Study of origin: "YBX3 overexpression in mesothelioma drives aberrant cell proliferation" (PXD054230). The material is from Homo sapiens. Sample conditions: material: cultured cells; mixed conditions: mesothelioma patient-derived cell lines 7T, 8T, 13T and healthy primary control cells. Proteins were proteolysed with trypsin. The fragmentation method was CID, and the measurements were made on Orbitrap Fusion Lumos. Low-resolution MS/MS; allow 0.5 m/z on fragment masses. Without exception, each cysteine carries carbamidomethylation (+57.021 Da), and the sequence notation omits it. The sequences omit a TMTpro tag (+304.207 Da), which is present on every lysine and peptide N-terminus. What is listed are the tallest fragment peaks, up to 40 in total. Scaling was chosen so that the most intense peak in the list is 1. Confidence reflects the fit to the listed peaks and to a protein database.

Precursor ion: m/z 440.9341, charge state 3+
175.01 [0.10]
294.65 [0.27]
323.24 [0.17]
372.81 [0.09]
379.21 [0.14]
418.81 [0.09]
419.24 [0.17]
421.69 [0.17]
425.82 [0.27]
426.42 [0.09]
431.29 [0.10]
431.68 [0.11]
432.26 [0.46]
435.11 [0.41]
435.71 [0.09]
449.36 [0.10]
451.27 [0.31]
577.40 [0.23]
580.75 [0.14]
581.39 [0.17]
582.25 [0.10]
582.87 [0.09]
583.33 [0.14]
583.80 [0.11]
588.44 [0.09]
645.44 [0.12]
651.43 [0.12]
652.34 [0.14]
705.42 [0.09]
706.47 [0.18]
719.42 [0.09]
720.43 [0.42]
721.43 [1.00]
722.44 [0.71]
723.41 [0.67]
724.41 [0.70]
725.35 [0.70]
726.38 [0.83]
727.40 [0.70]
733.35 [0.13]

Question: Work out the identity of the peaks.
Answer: 435.11 prec-H2O+++ | 451.27 y1+ | 294.65 y2++ | 577.40 b3+ | 323.24 y3++ | 733.35 b5+ | 645.44 y3+ | 449.36 b2+ | 431.29 b2-H2O+ | 435.71 b6++ | 372.81 y4++ | 588.44 y2+

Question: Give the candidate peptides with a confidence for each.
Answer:
1. GSQVGHK, 99%

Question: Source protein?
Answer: RRP12-like protein (RRP12, Q5JTH9), residues 1283 to 1289.